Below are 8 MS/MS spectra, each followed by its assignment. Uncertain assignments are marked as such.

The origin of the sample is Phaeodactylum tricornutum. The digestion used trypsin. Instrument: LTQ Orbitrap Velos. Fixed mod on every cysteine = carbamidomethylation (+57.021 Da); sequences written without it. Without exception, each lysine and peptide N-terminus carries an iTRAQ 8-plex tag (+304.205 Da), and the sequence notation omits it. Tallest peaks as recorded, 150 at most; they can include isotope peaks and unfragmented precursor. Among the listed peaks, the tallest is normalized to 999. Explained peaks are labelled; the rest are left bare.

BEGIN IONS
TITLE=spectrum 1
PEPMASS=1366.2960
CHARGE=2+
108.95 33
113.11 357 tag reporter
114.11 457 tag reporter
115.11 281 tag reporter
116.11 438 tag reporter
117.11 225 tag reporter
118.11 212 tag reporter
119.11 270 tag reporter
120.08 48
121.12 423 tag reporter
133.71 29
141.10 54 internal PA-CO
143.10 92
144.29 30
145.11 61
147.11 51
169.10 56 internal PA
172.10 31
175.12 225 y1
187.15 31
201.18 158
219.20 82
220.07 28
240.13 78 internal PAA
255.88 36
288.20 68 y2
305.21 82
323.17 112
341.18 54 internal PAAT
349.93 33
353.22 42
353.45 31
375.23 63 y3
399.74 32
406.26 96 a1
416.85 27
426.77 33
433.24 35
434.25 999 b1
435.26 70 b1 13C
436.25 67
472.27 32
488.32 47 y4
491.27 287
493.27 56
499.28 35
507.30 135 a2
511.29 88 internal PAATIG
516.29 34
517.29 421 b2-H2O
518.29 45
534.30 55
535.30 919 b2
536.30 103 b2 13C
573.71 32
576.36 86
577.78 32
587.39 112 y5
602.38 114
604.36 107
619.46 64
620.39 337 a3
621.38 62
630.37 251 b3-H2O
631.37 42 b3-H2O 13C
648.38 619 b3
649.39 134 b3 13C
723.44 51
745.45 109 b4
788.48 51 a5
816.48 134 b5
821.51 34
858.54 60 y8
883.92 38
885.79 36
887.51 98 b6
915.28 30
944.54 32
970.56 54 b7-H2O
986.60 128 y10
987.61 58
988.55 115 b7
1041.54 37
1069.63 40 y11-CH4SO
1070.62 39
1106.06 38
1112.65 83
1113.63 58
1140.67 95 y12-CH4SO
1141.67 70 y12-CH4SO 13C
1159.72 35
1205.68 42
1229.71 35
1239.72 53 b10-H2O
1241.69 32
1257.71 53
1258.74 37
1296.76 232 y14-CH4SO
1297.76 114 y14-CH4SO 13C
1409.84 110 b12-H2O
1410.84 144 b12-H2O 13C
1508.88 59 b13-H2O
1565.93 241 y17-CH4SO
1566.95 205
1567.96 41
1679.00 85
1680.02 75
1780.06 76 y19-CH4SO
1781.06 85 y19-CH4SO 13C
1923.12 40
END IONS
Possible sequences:
1) ETLPAATIGVLGVAM(+15.99)GAIGTVLSLR as its M+1 isotope: firm

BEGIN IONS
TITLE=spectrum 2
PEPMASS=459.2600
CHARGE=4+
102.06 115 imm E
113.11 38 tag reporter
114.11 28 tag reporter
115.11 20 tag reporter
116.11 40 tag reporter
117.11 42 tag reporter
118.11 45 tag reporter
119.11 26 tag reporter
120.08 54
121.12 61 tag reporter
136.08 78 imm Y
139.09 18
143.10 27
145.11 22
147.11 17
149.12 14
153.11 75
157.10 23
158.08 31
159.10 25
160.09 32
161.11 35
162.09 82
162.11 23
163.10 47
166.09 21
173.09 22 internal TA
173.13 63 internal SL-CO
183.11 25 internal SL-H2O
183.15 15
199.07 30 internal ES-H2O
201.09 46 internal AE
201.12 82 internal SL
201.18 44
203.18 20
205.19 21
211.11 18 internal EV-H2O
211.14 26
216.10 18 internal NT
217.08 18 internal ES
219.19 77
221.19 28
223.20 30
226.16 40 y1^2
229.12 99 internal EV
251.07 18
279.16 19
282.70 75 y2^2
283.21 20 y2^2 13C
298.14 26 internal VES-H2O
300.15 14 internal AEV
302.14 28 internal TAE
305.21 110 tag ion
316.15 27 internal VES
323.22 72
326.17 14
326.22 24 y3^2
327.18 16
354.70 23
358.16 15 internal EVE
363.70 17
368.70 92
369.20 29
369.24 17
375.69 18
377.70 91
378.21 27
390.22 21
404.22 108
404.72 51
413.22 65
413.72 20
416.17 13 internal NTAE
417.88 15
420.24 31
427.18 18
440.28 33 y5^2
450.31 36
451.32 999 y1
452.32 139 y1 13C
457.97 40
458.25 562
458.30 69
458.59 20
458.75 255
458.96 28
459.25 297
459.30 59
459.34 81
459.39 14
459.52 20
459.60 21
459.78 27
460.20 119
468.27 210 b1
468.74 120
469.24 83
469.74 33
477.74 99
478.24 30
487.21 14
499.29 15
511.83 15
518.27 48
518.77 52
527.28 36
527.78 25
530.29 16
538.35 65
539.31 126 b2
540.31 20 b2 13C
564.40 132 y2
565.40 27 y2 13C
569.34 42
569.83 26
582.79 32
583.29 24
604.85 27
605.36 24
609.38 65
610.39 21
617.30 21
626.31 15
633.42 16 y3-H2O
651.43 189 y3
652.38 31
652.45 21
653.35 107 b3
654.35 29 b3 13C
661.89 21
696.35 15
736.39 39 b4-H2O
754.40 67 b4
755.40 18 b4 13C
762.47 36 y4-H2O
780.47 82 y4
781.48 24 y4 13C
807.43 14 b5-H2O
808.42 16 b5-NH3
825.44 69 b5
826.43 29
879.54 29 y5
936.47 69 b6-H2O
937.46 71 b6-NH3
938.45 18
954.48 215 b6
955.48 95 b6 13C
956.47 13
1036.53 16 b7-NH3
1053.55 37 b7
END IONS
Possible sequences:
1) YANTAEVESLK as its M+1 isotope: firm

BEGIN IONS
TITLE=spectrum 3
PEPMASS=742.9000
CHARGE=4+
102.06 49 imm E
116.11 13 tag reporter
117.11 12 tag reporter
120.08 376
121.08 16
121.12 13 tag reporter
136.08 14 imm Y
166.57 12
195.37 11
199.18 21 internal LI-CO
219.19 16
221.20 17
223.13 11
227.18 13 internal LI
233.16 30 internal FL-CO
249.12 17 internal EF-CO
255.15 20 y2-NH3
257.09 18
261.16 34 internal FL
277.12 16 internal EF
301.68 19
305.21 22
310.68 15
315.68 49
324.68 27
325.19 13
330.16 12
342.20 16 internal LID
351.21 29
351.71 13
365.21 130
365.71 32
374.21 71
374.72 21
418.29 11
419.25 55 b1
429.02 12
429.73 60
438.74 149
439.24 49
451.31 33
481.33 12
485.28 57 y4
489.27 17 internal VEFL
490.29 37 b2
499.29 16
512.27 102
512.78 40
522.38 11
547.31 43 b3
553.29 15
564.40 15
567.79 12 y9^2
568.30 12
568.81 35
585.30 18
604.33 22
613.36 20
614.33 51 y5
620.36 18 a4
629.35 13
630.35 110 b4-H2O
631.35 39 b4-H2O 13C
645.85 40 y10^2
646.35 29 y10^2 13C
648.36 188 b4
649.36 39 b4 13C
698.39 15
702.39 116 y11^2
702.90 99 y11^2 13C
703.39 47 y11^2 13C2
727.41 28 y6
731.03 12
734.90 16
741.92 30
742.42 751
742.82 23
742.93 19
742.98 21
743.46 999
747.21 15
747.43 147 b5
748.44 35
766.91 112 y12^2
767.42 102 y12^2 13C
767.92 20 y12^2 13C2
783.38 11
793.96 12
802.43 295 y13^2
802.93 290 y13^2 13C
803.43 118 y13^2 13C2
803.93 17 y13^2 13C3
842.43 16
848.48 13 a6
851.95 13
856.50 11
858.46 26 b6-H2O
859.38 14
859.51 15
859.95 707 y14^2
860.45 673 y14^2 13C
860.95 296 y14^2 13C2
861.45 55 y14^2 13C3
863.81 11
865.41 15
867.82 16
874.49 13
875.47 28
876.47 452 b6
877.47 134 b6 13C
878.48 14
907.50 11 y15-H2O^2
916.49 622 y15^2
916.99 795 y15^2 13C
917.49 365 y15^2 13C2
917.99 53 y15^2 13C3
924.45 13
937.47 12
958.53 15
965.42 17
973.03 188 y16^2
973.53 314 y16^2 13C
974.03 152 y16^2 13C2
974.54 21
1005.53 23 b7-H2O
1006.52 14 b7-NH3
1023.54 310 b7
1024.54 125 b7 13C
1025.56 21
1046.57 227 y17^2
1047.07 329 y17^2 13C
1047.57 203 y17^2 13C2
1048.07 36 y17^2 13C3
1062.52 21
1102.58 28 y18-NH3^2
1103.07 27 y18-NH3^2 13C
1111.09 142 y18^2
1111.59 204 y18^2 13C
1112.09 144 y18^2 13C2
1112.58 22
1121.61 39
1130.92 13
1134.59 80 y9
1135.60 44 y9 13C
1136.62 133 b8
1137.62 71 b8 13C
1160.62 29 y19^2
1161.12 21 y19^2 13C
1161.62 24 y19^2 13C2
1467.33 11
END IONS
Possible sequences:
1) NAGTVEFLIDAELRPYFIEVNPR as its M+1 isotope: firm

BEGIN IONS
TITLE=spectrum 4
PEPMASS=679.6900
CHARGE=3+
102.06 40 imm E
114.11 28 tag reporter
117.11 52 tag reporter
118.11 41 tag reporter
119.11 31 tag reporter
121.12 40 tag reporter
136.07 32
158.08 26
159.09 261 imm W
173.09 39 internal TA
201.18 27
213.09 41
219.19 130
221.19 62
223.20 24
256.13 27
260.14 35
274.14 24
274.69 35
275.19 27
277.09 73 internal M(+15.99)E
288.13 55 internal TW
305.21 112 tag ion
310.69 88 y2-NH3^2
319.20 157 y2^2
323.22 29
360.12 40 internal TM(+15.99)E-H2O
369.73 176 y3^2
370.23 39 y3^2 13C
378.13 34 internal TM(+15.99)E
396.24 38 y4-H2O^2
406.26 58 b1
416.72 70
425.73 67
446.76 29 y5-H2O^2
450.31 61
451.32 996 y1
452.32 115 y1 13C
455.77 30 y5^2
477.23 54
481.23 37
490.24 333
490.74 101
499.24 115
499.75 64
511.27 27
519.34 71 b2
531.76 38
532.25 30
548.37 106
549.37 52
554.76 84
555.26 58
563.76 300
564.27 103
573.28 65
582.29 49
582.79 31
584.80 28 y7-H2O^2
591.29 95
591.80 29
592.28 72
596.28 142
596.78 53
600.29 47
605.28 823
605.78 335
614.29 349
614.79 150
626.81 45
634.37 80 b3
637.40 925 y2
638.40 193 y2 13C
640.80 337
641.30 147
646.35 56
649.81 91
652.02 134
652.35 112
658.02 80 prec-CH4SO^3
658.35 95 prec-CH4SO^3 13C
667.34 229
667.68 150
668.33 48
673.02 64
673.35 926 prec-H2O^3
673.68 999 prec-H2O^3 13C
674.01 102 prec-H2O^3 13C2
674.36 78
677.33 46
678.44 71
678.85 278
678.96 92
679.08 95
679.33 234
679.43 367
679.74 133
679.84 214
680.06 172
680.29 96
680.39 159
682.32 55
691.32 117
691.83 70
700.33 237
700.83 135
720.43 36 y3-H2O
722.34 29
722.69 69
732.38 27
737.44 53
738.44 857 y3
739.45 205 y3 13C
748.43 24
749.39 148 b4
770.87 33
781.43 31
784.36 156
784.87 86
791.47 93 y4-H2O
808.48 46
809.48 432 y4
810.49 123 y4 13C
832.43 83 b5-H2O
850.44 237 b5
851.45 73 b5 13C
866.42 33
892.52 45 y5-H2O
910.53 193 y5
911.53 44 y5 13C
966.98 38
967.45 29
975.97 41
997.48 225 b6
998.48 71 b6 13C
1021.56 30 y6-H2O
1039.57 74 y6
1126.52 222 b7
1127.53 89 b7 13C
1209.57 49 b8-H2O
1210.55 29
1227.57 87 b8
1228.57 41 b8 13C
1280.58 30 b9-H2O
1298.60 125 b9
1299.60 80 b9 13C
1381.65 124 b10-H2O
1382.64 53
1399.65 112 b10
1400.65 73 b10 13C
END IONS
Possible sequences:
1) TLDDTM(+15.99)ETATWK as its M+1 isotope: good

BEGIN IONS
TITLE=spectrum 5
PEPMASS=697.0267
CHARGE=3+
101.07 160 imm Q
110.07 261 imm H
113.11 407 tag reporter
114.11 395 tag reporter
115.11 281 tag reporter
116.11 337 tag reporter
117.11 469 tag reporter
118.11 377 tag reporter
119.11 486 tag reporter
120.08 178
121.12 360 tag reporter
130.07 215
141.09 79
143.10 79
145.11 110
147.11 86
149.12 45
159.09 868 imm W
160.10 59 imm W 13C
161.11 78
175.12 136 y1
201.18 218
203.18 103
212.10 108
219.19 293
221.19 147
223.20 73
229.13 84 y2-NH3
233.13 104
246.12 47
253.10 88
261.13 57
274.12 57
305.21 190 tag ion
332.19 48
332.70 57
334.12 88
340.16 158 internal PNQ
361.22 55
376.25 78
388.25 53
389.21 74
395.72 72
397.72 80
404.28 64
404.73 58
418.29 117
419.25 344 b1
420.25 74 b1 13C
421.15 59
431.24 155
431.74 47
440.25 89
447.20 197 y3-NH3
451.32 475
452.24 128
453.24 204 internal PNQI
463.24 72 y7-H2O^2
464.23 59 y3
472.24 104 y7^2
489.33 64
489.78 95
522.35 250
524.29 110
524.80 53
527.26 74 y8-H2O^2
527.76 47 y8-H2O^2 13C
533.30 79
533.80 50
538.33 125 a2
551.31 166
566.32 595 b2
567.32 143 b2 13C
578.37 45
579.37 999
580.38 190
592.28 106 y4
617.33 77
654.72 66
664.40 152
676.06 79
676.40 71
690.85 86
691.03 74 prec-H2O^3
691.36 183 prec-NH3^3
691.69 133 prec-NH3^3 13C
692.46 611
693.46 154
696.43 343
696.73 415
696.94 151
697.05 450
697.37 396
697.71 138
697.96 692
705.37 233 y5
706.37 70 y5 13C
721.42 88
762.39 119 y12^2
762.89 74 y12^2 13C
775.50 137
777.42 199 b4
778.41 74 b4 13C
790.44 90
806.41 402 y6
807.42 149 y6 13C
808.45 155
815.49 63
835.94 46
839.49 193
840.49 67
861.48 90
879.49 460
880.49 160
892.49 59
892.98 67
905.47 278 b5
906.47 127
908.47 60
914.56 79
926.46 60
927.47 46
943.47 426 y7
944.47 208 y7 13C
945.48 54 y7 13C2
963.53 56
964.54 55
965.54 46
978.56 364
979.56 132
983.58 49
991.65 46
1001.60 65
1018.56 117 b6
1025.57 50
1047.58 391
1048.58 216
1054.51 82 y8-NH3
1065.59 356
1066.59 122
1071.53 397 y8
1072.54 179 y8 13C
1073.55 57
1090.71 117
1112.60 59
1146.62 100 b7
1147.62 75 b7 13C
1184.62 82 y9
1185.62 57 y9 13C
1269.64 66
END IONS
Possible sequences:
1) NFPNQIQHTLQW(+31.99)AR: good

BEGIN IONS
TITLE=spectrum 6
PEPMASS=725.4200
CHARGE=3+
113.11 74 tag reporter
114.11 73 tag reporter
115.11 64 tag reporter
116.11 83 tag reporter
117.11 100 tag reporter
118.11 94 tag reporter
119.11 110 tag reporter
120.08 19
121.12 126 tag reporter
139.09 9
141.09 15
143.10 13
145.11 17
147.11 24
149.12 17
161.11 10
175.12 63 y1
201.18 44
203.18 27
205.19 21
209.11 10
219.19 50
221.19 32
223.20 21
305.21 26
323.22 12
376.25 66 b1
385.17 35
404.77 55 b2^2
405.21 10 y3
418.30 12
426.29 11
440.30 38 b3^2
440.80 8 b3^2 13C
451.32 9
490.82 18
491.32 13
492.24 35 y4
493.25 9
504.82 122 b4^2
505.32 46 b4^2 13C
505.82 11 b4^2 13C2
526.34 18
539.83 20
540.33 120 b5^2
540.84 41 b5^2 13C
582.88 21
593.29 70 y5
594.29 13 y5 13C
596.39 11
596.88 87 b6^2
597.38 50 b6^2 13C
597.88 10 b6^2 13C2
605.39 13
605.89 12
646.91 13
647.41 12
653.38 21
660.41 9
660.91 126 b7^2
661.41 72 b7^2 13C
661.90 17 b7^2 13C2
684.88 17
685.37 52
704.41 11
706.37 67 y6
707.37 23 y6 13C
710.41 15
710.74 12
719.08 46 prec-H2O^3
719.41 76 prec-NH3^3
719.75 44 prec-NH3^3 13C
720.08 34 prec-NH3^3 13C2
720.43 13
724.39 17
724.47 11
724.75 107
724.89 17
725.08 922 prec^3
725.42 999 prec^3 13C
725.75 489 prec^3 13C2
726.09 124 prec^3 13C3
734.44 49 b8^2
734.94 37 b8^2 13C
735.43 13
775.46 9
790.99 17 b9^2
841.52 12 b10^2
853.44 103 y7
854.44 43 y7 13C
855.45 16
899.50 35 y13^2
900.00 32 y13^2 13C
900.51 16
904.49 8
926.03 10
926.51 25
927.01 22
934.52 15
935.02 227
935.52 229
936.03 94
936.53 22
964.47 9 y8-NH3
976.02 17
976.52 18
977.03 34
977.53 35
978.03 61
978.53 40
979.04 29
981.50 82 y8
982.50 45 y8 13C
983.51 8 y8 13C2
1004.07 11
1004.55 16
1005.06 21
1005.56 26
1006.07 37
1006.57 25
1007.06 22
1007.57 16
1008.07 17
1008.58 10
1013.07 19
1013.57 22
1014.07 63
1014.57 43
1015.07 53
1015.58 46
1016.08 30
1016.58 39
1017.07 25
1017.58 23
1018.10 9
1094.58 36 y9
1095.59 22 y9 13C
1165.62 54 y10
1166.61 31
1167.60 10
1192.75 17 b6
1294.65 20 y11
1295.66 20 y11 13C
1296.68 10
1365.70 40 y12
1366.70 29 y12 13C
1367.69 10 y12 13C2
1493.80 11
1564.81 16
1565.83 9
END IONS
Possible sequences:
1) AKAEALQFLTSTER as its M+1 isotope: firm

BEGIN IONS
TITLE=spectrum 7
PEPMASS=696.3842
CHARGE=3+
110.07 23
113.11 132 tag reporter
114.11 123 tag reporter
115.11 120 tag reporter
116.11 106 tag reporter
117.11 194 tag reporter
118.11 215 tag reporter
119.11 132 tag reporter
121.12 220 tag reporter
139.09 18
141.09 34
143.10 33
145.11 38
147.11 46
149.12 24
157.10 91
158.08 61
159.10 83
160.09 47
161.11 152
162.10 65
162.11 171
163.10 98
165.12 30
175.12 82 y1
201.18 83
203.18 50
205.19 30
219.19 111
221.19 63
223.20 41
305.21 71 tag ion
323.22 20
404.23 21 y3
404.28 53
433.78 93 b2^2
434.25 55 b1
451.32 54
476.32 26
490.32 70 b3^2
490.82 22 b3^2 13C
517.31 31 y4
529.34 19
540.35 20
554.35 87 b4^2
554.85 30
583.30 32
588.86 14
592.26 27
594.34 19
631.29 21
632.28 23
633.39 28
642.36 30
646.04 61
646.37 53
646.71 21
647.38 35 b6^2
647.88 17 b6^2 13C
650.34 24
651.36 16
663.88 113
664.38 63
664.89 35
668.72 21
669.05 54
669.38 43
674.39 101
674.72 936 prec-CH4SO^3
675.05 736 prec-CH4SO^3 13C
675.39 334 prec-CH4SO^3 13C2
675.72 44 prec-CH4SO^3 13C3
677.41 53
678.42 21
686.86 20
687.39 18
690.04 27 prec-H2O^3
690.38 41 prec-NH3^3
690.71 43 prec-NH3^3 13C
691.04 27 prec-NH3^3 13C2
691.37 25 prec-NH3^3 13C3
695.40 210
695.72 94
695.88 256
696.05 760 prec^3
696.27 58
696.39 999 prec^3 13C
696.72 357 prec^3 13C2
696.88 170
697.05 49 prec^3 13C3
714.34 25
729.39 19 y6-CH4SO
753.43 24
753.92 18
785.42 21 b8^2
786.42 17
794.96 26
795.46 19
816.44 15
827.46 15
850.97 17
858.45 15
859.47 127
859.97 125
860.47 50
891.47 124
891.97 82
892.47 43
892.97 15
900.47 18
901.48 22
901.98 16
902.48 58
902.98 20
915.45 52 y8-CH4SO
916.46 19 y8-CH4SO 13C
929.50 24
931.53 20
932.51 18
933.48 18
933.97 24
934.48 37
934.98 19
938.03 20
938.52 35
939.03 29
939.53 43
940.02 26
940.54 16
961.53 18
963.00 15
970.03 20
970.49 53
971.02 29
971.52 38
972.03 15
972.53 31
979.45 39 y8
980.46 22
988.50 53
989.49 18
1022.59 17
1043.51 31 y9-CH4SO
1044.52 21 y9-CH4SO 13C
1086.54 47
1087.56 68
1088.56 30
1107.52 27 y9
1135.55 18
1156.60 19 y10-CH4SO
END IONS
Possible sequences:
1) EKIQGEM(+15.99)ELTQR as its M+1 isotope: fair

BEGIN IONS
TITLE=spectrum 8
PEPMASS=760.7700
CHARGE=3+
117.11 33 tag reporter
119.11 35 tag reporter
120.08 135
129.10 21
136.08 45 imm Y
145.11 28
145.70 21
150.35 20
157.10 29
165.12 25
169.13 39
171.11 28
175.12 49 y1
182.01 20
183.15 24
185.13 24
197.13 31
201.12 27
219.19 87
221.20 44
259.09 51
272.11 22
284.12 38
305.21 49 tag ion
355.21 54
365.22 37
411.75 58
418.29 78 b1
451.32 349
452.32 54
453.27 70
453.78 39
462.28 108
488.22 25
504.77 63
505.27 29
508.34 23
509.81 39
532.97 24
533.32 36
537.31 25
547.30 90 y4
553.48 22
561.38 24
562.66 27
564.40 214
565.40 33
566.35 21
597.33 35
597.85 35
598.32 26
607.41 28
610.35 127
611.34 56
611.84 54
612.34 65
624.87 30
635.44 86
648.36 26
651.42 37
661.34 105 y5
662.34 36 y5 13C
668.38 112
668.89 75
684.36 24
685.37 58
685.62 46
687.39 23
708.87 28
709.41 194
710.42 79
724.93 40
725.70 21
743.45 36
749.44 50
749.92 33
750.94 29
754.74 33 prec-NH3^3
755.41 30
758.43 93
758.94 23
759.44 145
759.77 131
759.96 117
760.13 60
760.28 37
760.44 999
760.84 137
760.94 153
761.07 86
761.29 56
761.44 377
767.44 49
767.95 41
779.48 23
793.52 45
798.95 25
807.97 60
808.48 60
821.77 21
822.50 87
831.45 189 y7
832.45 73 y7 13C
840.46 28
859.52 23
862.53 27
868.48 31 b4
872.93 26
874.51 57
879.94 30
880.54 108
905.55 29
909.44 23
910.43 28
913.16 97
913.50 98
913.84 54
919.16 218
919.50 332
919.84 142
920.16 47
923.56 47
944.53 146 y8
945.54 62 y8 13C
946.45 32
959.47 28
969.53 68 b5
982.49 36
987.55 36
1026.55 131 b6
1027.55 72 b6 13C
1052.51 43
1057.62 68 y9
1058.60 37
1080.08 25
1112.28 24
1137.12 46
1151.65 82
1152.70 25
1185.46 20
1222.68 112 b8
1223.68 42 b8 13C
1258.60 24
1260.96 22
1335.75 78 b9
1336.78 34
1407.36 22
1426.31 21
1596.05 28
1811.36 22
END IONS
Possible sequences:
1) IYTWTGPVLIAVNPFQR as its M+1 isotope: firm